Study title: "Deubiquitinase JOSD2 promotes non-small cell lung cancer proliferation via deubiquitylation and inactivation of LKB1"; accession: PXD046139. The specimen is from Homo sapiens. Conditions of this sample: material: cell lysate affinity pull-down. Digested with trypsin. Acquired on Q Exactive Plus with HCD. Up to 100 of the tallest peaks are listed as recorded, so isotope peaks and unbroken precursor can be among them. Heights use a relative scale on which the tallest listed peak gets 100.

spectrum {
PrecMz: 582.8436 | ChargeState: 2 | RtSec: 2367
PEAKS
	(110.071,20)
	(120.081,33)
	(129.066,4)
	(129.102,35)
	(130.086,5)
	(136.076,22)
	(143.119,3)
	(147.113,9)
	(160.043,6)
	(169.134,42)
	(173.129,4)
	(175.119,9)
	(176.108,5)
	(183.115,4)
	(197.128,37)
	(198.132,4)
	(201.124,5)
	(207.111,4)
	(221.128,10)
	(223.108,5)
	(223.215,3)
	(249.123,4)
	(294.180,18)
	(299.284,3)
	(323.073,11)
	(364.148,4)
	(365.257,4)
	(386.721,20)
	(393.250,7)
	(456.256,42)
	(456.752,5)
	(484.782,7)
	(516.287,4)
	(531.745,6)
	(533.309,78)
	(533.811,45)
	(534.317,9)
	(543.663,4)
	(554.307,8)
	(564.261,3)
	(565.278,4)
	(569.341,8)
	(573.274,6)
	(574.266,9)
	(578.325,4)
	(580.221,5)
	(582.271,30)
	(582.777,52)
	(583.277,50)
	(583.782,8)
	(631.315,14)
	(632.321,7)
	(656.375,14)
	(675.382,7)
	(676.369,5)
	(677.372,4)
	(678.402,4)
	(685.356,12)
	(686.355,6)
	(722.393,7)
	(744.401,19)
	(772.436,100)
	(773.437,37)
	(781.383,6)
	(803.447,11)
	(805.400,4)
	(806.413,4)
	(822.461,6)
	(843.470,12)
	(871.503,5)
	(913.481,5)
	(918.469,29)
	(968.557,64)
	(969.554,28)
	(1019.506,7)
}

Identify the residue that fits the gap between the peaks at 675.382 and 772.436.
The residue matching the gap of 97.054 is proline (P), residue mass 97.053.

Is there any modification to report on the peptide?
No reportable modification.

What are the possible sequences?
VPPVPPNVAFK
Reliability: 0.99
Runners-up: -

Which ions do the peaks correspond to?
immonium F	120.081
y1-H2O	129.102
y1-NH3	130.086
y1	147.113
a2	169.134
b2	197.128
b2 iso1	198.132
b3	294.180
a4	365.257
y7++	386.721
b4	393.250
y9++	484.782
y10++	533.309
y10++ iso1	533.811
y10++ iso2	534.317
b6-H2O	569.341
y5	578.325
y6	675.382
y7	772.436
y7 iso1	773.437
b9	871.503
y9	968.557
y9 iso1	969.554

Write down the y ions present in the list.
y1, y5, y6, y7, y9 and y10.

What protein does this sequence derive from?
Metal-response element-binding transcription factor 2 (MTF2, Q9Y483), residues 350 to 360.